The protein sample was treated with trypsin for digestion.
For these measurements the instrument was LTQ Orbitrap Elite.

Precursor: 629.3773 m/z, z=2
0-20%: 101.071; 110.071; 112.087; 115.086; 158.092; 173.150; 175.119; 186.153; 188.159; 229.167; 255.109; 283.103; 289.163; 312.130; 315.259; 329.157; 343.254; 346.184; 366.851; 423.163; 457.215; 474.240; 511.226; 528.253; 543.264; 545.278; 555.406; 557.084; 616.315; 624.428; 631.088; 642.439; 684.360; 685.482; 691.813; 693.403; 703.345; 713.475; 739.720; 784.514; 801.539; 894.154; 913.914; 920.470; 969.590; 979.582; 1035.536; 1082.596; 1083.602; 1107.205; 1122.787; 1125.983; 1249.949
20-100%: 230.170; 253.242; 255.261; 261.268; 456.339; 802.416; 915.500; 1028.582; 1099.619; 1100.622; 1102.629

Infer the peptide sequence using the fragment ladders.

For the precursor at m/z 629.3773 in charge state 2+, the neutral mass is 1256.740 Da.

In the y series, reading runs from the C-terminus and begins at water plus a proton (19.018):
y1 175.119: +156.101 = R
y2 289.163: +114.044 = N
y3 346.184: +57.021 = G
y4 474.240: +128.056 = Q
y5 545.278: +71.038 = A
y6 616.315: +71.037 = A
y7 703.345: +87.030 = S
y8 802.416: +99.071 = V
y9 915.500: +113.084 = L/I
Taking the last y ion from MH+ leaves 342.25 = L/I with the terminal +229.16

b ions, from the N-terminus, starting at a proton (1.007):
b1 343.254: +342.247 = L/I with the terminal +229.16
b2 456.339: +113.085 = L/I
b3 555.406: +99.067 = V
b4 642.439: +87.033 = S
b5 713.475: +71.036 = A
b6 784.514: +71.039 = A
b8 969.590: +185.076 = possibly A + N, or G + Q (order not shown)
The gap from the last b ion to the whole peptide (MH+, less water) is 270.15, which corresponds to possibly N + R (order not shown)

It matches (tmt)-LLVSAAQGNR, which is 1256.740 Da by calculation. The ladders do not distinguish L from I.

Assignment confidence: 0.99
Peaks accounted for: cleaved tag at 230.170, y9 at 915.500, y8 at 802.416, b2 at 456.339, b1 at 343.254, b5 at 713.475, b4 at 642.439, y7 at 703.345, a1 at 315.259, b6 at 784.514, y1 at 175.119, b3 at 555.406, y6 at 616.315, y1-NH3 at 158.092, b4-H2O at 624.428, a5 at 685.482, y3-NH3 at 329.157, y4-NH3 at 457.215, Q immonium at 101.071, y3 at 346.184, y5 at 545.278, b8 at 969.590, R-NH3 immonium at 112.087, y5-NH3 at 528.253, y2 at 289.163, y4 at 474.240